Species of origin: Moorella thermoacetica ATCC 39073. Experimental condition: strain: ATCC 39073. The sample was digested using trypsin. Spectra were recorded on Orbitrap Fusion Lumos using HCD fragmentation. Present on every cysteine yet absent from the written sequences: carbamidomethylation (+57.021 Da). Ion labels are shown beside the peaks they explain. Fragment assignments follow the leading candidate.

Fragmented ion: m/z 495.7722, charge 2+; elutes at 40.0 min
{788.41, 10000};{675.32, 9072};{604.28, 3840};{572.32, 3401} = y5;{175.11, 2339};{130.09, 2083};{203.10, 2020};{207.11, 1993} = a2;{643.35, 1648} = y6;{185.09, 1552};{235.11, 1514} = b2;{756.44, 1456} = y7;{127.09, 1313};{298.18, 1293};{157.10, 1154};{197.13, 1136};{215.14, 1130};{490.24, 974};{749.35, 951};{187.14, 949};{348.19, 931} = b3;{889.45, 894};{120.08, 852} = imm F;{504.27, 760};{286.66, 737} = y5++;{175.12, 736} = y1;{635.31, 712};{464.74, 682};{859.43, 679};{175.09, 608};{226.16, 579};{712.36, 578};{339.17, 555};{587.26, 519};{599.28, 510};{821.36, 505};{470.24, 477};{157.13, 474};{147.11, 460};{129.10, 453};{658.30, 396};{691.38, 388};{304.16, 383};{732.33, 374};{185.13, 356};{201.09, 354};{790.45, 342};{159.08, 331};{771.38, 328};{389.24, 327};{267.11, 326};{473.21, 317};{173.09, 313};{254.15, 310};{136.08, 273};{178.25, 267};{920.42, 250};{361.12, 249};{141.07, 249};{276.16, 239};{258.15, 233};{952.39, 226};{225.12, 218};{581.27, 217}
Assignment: SFLAPVSNR
Conf.: firm
Next best: none
Mods: none; Calculated mass: 989.5294 Da; Error: +0.4 ppm; Cleavages seen: 4 of 8
Probable co-eluting peptide: TTLANWER (2+, m/z 495.75): b2 = 203.10, y2 = 304.16, y3 = 490.24, y4 = 604.28, y5 = 675.32, y6 = 788.41, y7 = 889.45